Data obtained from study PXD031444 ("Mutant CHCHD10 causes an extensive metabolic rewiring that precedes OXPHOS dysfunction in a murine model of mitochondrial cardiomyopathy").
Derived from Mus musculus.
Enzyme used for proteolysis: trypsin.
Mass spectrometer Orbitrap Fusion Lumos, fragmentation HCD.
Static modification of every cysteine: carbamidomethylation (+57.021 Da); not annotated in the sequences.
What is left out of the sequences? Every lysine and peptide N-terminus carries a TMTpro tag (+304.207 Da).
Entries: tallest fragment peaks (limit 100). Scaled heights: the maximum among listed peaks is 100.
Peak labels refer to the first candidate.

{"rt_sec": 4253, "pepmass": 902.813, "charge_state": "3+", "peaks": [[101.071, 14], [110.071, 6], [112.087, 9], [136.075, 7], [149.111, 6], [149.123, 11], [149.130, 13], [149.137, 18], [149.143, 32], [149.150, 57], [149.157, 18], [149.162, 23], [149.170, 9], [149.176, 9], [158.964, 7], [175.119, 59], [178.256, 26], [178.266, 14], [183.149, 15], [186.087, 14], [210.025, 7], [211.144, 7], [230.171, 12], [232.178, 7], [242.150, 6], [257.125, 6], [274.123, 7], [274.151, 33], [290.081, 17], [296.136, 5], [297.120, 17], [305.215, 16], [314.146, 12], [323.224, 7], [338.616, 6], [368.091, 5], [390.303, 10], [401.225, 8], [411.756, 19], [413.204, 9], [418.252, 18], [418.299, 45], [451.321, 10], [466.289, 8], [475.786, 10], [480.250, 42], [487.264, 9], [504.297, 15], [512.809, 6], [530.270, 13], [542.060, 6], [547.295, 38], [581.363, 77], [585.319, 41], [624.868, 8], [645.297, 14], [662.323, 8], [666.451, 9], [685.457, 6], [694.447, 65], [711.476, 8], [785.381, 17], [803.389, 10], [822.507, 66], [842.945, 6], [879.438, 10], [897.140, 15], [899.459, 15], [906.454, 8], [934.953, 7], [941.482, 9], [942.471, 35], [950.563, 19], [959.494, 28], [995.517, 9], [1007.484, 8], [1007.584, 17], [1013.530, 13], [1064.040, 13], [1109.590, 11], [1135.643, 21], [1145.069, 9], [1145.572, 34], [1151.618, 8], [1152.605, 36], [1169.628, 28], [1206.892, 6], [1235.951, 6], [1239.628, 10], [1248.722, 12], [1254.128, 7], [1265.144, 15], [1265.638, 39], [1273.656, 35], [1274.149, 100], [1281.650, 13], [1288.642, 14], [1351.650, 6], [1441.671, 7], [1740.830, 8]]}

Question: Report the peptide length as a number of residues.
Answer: It has 20 residues.

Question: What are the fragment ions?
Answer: 175.119 -> y1 | 418.252 -> y3 | 547.295 -> y4 | 274.151 -> y4++ | 662.323 -> y5 | 959.494 -> y8 | 480.250 -> y8++ | 1169.628 -> y10 | 585.319 -> y10++ | 1145.069 -> y19++ | 418.299 -> b1 | 581.363 -> b2 | 694.447 -> b3 | 822.507 -> b4 | 950.563 -> b5 | 1007.584 -> b6 | 1135.643 -> b7 | 1248.722 -> b8 | 401.225 -> y3-NH3 | 530.270 -> y4-NH3 | 645.297 -> y5-NH3 | 941.482 -> y8-H2O | 942.471 -> y8-NH3 | 1151.618 -> y10-H2O | 1152.605 -> y10-NH3 | 1281.650 -> y11-NH3 | 1441.671 -> y12-NH3 | 390.303 -> a1 | 666.451 -> a3 | 897.140 -> parent-NH3+++ | 183.149 -> int. PL-CO | 186.087 -> int. QG | 211.144 -> int. PL | 242.150 -> int. LQ | 257.125 -> int. QQ | 274.123 -> int. LC | 290.081 -> int. CE | 314.146 -> int. QQG | 413.204 -> int. PSLD | 101.071 -> immonium Q | 112.087 -> immonium R-NH3 | 136.075 -> immonium Y | 305.215 -> cleaved tag

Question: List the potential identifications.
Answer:
* LYLQQGQLCEPLPSLDESRR	high